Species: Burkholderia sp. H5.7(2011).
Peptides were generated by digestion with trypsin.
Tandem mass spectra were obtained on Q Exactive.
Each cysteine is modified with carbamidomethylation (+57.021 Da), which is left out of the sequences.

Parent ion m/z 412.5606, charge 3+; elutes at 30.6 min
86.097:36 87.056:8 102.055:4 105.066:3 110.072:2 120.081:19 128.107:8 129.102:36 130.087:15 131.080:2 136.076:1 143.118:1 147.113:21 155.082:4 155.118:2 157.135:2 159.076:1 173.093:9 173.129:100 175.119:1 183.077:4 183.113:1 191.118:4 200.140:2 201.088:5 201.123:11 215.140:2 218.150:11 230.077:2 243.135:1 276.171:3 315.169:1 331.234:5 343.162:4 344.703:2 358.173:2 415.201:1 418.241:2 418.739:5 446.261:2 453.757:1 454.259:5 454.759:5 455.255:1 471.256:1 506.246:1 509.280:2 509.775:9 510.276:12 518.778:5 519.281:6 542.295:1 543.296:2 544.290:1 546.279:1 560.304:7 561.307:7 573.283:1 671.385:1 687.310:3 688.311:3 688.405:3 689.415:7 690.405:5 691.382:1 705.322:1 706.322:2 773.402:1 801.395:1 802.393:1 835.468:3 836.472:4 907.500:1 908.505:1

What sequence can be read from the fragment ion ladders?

Precursor (3+) at m/z 412.5606: neutral mass 1234.660 Da.

From the C-terminus, the y series, with water plus one proton (19.018) as its origin:
y1 147.113: +128.095 = K
y2 218.150: +71.037 = A
y3 331.234: +113.084 = L/I
y4 446.261: +115.027 = D
y5 560.304: +114.043 = N
y6 688.405: +128.101 = K
y7 835.468: +147.063 = F
How far from the last y ion to MH+? 400.20 = residues left unassigned

From these steps alone: {400.20}FKNDLAK. L = Leu or Ile.

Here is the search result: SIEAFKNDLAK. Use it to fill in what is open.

400.20 Da is SIEA, whose residues add up to 400.196.
Total: 1234.656 Da calculated, 1234.660 Da from the precursor.

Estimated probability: 0.99
Annotated peaks: {"a(2)": 173.129, "imm. L/I": 86.097, "y(1)-H2O": 129.102, "y(1)": 147.113, "imm. F": 120.081, "y(1)-NH3": 130.087, "y(2)": 218.150, "b(2)": 201.123, "internal-EA-CO": 173.093, "imm. N": 87.056, "y(5)": 560.304, "y(3)": 331.234, "internal-EA": 201.088, "imm. E": 102.055, "internal-NDL": 343.162, "internal-EA-H2O": 183.077, "internal-FK": 276.171, "y(6)": 688.405, "y(7)": 835.468, "internal-ND": 230.077, "y(2)-H2O": 200.140, "internal-IE-CO": 215.140, "y(7)^2": 418.241, "y(4)": 446.261, "internal-KND": 358.173, "y(6)^2": 344.703, "y(5)-H2O": 542.295, "internal-KNDL": 471.256, "b(2)-H2O": 183.113, "internal-IE": 243.135, "y(8)^2": 453.757}